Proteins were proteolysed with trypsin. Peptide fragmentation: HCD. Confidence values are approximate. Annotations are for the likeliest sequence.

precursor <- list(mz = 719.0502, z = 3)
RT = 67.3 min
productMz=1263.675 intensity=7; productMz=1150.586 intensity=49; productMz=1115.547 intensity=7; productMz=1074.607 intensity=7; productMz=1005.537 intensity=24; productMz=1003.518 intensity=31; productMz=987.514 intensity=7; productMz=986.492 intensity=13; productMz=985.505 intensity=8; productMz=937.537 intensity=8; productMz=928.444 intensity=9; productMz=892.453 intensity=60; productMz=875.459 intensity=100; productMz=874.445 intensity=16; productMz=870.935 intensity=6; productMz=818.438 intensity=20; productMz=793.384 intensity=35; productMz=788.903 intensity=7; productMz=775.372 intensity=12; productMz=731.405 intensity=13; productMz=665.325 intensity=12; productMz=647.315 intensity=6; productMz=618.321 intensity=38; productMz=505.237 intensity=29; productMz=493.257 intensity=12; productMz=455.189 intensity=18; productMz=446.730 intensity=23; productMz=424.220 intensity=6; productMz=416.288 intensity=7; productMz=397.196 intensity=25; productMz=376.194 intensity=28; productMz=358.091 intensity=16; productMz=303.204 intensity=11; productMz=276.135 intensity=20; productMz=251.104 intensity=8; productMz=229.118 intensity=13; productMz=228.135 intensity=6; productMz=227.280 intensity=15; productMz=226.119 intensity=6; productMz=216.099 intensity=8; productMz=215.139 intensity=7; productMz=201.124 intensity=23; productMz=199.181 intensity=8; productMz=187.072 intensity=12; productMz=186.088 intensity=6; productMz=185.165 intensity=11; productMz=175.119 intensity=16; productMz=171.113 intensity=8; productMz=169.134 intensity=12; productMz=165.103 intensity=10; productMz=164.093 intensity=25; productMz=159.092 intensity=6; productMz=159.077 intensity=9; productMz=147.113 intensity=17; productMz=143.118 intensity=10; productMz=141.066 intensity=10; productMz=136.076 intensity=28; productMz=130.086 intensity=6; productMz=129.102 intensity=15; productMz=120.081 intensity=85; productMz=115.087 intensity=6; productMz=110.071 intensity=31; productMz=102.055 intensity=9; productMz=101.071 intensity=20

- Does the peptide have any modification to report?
  None.

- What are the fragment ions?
  175.119 → y(1)+
376.194 → y(4)+
505.237 → y(5)+
618.321 → y(6)+
731.405 → y(7)+
818.438 → y(8)+
875.459 → y(9)+
1003.518 → y(10)+
1150.586 → y(11)+
1263.675 → y(12)+
455.189 → b(4)+
665.325 → b(6)+
793.384 → b(7)+
397.196 → b(7)++
892.453 → b(8)+
446.730 → b(8)++
1005.537 → b(9)+
985.505 → y(10)-H2O+
986.492 → y(10)-NH3+
493.257 → y(10)-H2O++
647.315 → b(6)-H2O+
775.372 → b(7)-H2O+
874.445 → b(8)-H2O+
102.055 → a(1)+
186.088 → internal-QG
201.124 → internal-SL
228.135 → internal-QV
276.135 → internal-FQ
101.071 → Q immonium
110.071 → H immonium
120.081 → F immonium

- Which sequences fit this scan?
  ETHSPLQVIFQGSLLESGGR [0.90]

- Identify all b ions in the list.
  b4, b6, b7, b8 and b9.

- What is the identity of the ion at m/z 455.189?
  That's b(4)+ at m/z 455.189, in other words the first 4 residues (ETHS), charge 1+.